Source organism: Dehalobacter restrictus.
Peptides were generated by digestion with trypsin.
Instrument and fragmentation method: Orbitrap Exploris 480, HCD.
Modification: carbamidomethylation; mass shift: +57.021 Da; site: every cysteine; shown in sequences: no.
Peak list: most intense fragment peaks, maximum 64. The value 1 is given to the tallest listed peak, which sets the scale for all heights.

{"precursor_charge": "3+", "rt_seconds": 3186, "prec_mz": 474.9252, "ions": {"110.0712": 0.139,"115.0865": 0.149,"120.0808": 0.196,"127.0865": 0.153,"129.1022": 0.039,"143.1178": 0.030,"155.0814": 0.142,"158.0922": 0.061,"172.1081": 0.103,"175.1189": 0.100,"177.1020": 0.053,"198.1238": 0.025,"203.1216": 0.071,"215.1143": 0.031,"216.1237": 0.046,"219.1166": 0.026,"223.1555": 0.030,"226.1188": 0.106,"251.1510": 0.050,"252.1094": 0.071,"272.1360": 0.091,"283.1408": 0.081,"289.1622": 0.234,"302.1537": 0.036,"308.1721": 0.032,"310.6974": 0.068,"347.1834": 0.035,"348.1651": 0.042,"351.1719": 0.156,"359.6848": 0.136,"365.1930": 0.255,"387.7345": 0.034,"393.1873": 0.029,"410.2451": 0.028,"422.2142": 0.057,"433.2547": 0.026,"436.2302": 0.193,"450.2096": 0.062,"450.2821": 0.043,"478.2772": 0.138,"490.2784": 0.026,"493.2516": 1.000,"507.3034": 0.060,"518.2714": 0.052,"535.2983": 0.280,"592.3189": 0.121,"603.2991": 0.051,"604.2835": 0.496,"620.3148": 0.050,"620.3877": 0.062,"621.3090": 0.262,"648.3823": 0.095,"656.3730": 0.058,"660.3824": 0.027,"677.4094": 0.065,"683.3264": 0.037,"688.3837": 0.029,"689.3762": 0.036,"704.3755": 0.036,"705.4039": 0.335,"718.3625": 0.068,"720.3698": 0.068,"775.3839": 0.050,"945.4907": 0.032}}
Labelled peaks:
ion	m/z
y1	175.1189
y3	289.1622
y4	436.2302
y5	493.2516
y6	621.3090
y7	718.3625
y7²⁺	359.6848
y8	775.3839
y10	945.4907
b3	365.1930
b4	478.2772
b5	535.2983
b6	648.3823
b7	705.4039
y1-NH3	158.0922
y2-NH3	215.1143
y3-NH3	272.1360
y6-NH3	604.2835
y7-NH3²⁺	351.1719
b3-H2O	347.1834
b3-NH3	348.1651
b5-NH3	518.2714
b7-NH3	688.3837
a4	450.2821
a5	507.3034
a6	620.3877
a7	677.4094
int GP-CO	127.0865
int GP	155.0814
int PQ-CO	198.1238
int HL-CO	223.1555
int PQ	226.1188
int HL	251.1510
int NH	252.1094
int GPQ	283.1408
int HLG	308.1721
int NHLG	422.2142
H immonium	110.0712
F immonium	120.0808
Peptide: INHLGIGPQGFGGR (prob. 99%)
Modified residues: none | Molecular formula: C63H99N21O17 | Monoisotopic mass: 1421.7528 Da | Mass error: +0.7 ppm | Matched intensity: 81% | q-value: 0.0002 | Protein: Fumarate hydratase (GQ588_13145, A0A857DN81) | Location: 231-244 | Observed mass: 1421.754 Da | Specificity: one end was not made by the enzyme | Residues the ladder does not order: I1-H3